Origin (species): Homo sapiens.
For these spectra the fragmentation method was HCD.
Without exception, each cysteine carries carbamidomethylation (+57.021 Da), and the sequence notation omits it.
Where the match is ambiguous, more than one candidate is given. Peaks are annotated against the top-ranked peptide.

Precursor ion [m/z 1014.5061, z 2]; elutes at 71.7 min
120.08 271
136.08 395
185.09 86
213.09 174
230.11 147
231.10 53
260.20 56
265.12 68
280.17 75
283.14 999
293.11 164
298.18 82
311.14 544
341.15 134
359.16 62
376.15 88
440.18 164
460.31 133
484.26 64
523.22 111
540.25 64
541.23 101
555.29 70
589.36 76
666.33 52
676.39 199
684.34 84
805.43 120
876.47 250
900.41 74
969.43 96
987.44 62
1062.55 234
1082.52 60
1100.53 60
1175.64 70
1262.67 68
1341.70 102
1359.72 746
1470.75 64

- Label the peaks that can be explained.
  F immonium 120.08
Y immonium 136.08
int(PS) 185.09
int(ET-H2O) 213.09
int(TQ) 230.11
int(ET) 231.10
y2 260.20
int(YE-CO) 265.12
int(PSL-H2O) 280.17
a2 283.14
int(YE) 293.11
int(PSL) 298.18
b2 311.14
int(ETQ-H2O) 341.15
int(ETQ) 359.16
b3 440.18
y4 460.31
int(PSLW) 484.26
b4-H2O 523.22
b4 541.23
int(PSLWA) 555.29
y5 589.36
y6 676.39
int(PSLWAE) 684.34
y7 805.43
y8 876.47
y9 1062.55
y10 1175.64
y11 1262.67
y12-H2O 1341.70
y12 1359.72
y13-NH3 1470.75

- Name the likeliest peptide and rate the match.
  FYETQPSLWAESESLLK
Reliability: 99%

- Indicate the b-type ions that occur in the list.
  b2, b3 and b4.

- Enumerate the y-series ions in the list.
  y2, y4, y5, y6, y7, y8, y9, y10, y11 and y12.

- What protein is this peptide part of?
  Alpha-1B-glycoprotein (A1BG, P04217), residues 24 to 40.

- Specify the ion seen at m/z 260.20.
  m/z 260.20: y2, the last 2 residues (LK), charge 1+.